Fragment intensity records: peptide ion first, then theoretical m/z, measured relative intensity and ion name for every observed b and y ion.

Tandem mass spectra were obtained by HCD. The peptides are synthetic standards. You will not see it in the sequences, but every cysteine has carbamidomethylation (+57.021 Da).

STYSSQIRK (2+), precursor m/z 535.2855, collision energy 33
982.532   2% "y8" / 923.458   2% "b8" / 881.484   79% "y7" / 718.421   100% "y6"
631.389   42% "y5" / 544.357   11% "y4" / 491.769   12% "y8++" / 441.246   35% "y7++"
416.298   7% "y3" / 359.714   10% "y6++" / 352.150   3% "b3" / 316.198   4% "y5++"
303.214   8% "y2" / 189.087   23% "b2" / 147.113   9% "y1"

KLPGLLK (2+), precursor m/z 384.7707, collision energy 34
640.439   15% "y6" / 622.429   3% "b6" / 527.355   100% "y5" / 509.345   7% "b5"
430.302   15% "y4" / 373.281   7% "y3" / 264.181   9% "y5++" / 260.197   25% "y2"
242.186   13% "b2" / 147.113   24% "y1"

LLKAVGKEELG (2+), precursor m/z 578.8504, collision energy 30
968.578   12% "b9" / 930.525   37% "y9" / 802.430   60% "y8" / 731.393   35% "y7"
632.325   29% "y6" / 525.376   19% "b5" / 522.308   18% "y10++" / 484.792   25% "b9++"
465.766   100% "y9++" / 426.307   35% "b4" / 355.270   6% "b3" / 227.175   20% "b2"
189.123   16% "y2"

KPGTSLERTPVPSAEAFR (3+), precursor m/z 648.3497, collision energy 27
1074.558   2% "y10" / 973.510   2% "y9" / 907.973   100% "y17++" / 884.965   2% "b17++"
859.447   37% "y16++" / 830.936   5% "y15++" / 811.431   4% "b16++" / 780.412   9% "y14++"
777.389   17% "y7" / 775.912   7% "b15++" / 736.896   3% "y13++" / 680.336   3% "y6"
615.833   5% "y11++" / 593.304   2% "y5" / 584.340   5% "b6" / 583.830   12% "b11++"
485.769   3% "b9++" / 435.246   2% "b8++" / 393.224   3% "y3" / 389.198   10% "y7++"
226.155   8% "b2" / 175.119   5% "y1"

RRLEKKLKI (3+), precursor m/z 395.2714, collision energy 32
924.610   4% "b7" / 811.526   8% "b6" / 683.431   11% "b5" / 555.336   9% "b4"
526.856   60% "b8++" / 462.809   49% "b7++" / 426.294   2% "b3" / 406.267   100% "b6++"
342.219   17% "b5++" / 313.210   2% "b2" / 278.172   10% "b4++" / 260.197   18% "y2"
157.108   6% "b2++" / 132.102   27% "y1"

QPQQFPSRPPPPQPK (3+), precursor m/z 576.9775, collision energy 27
1260.648   1% "b11" / 800.933   2% "y14++" / 791.910   1% "b14++" / 760.435   10% "y7"
752.407   12% "y13++" / 688.378   19% "y12++" / 679.354   3% "b12++" / 663.382   3% "y6"
624.348   48% "y11++" / 566.330   3% "y5" / 550.814   100% "y10++" / 502.288   6% "y9++"
458.772   2% "y8++" / 380.721   2% "y7++" / 354.177   10% "b3" / 244.166   24% "y2"
147.113   2% "y1"

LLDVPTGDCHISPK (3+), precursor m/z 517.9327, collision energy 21
1111.520   2% "y10" / 719.853   7% "y13++" / 663.311   50% "y12++" / 654.816   2% "b12++"
605.798   10% "y11++" / 556.264   100% "y10++" / 507.737   1% "y9++" / 441.271   6% "b4"
371.189   1% "y6++" / 342.202   13% "b3" / 331.198   2% "y3" / 244.166   1% "y2"
227.175   22% "b2"

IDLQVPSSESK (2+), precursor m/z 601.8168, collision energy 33
1089.542   8% "y10" / 974.515   9% "y9" / 861.431   9% "y8" / 733.373   33% "y7"
634.304   100% "y6" / 569.329   2% "b5" / 537.251   5% "y5" / 470.261   9% "b4"
450.219   5% "y4" / 363.187   2% "y3" / 342.202   7% "b3" / 317.656   2% "y6++"
234.145   5% "y2" / 229.118   23% "b2" / 147.113   4% "y1"

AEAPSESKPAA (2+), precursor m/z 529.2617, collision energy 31
857.436   12% "y9" / 786.399   36% "y8" / 689.346   26% "y7" / 602.314   8% "y6"
473.272   8% "y5" / 429.222   20% "y9++" / 393.703   100% "y8++" / 386.240   3% "y4"
345.177   2% "y7++" / 272.124   12% "b3" / 258.145   9% "y3" / 201.087   60% "b2"

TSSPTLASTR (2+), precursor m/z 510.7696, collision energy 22
919.484   5% "y9" / 832.452   52% "y8" / 745.420   82% "y7" / 658.341   3% "b7"
648.367   9% "y6" / 587.304   5% "b6" / 547.320   8% "y5" / 474.219   2% "b5"
460.246   3% "y9++" / 434.236   23% "y4" / 416.730   100% "y8++" / 373.214   92% "y7++"
363.199   11% "y3" / 276.167   2% "y2" / 276.119   9% "b3" / 189.087   30% "b2"

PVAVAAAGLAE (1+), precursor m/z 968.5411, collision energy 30
821.488   14% "b10" / 750.451   24% "b9" / 637.367   70% "b8" / 580.345   53% "b7"
509.308   83% "b6" / 438.271   93% "b5" / 367.234   87% "b4" / 268.166   100% "b3"
197.128   38% "b2"

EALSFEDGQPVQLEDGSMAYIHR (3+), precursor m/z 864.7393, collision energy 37
1615.790   32% "y14" / 1518.737   6% "y13" / 1419.669   25% "y12" / 1291.610   48% "y11"
1178.526   56% "y10" / 1049.483   54% "y9" / 977.421   8% "b9" / 934.456   84% "y8"
877.435   11% "y7" / 849.362   3% "b8" / 808.398   13% "y14++" / 790.403   23% "y6"
759.872   2% "y13++" / 710.338   2% "y12++" / 677.314   2% "b6" / 659.362   36% "y5"
588.325   30% "y4" / 548.271   3% "b5" / 525.245   3% "y9++" / 467.732   2% "y8++"
425.262   32% "y3" / 401.203   6% "b4" / 395.705   2% "y6++" / 330.185   8% "y5++"
314.171   16% "b3" / 312.178   38% "y2" / 201.087   100% "b2" / 175.119   60% "y1"